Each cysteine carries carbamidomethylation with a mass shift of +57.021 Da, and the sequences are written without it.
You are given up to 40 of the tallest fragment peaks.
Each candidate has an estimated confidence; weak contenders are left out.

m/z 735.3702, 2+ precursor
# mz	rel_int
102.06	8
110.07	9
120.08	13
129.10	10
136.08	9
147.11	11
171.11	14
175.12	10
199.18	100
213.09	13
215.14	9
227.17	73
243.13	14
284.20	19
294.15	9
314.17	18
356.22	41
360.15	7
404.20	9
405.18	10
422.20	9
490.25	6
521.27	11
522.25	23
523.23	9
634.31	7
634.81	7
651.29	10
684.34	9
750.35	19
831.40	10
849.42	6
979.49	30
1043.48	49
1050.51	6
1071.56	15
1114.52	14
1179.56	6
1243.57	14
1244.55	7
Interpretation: ILEAPDFYVQM[Oxidation]K (0.99)
Chemical formula: C68H104N14O20S
Precursor mass error: -0.9 ppm
Share of listed intensity explained: 83%
Protein match: Ankyrin repeat domain-containing protein 13A (ANKRD13A, Q8IZ07)
Precursor neutral mass: 1468.726 Da
Annotation: 102.06 [imm E]; 120.08 [imm F]; 129.10 [y1-H2O]; 136.08 [imm Y]; 147.11 [y1]; 199.18 [a2]; 213.09 [int. PD]; 215.14 [int. LE-CO]; 227.17 [b2]; 243.13 [int. LE]; 294.15 [y2]; 314.17 [int. LEA]; 356.22 [b3]; 360.15 [int. PDF]; 404.20 [y3-H2O]; 405.18 [y3-NH3]; 422.20 [y3]; 490.25 [y8-CH4SO 2+]; 521.27 [y4]; 522.25 [y8 2+]; 684.34 [y5]; 750.35 [int. PDFYVQ]; 831.40 [y6]; 979.49 [y8-CH4SO]; 1043.48 [y8]; 1050.51 [y9-CH4SO]; 1114.52 [y9]; 1179.56 [y10-CH4SO]; 1243.57 [y10]

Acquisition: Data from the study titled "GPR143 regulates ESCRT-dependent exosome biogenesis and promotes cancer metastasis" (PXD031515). The origin of the sample is Homo sapiens. The peptides were measured on Q Exactive.